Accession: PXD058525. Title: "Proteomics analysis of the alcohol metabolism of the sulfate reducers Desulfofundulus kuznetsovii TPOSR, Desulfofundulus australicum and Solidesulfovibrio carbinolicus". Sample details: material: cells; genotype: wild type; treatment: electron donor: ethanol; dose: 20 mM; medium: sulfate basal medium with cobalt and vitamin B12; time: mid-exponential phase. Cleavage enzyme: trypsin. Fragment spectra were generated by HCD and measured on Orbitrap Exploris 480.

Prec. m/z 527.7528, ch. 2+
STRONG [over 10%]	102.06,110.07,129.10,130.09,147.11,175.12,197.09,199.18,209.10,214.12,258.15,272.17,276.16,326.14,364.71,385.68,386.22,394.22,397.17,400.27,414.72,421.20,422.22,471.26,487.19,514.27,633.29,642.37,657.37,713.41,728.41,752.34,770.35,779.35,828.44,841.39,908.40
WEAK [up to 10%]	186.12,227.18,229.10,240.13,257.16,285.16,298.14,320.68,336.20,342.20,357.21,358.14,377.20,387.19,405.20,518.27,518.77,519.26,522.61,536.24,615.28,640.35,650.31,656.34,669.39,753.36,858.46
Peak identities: y1 at 147.11, y2 at 276.16, y3 at 405.20, y4 at 536.24, y5 at 633.29, y6 at 770.35, y6^2 at 385.68, y7 at 841.39, y7^2 at 421.20, b3 at 214.12, b4 at 285.16, b5 at 422.22, b6 at 519.26, b7 at 650.31, b8 at 779.35, b9 at 908.40, y1-H2O at 129.10, y1-NH3 at 130.09, y2-H2O at 258.15, y3-H2O at 387.19, y5-H2O at 615.28, y6-H2O at 752.34, a3 at 186.12, a4 at 257.16, a5 at 394.22, internal-AH at 209.10, internal-PM at 229.10, internal-PME at 358.14, internal-PMEE at 487.19, imm E at 102.06, imm H at 110.07
Ranking:
1) GGVAHPMEEK [probable, 90%]
Chemical formula: C44H71N13O15S | Calculated mass: 1053.4913 Da | Precursor mass error: -0.3 ppm | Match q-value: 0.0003 | Termini: one end was not made by the enzyme